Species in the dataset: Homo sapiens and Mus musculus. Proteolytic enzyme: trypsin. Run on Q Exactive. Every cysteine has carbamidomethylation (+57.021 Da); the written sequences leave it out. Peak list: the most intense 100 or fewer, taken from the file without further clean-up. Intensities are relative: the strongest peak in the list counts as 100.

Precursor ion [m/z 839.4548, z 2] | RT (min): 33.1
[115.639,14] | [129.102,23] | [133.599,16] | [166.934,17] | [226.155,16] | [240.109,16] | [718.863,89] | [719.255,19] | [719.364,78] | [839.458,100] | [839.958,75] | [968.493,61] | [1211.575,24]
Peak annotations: y10 968.493, y12 1211.575, y14^2 718.863, p^2 839.458, internal PK 226.155, y14^2 13C 719.364, p^2 13C 839.958
Suggested sequence: KLPKNEPQNATGAPGR
Conf.: 60%
Precursor neutral mass: 1676.895 Da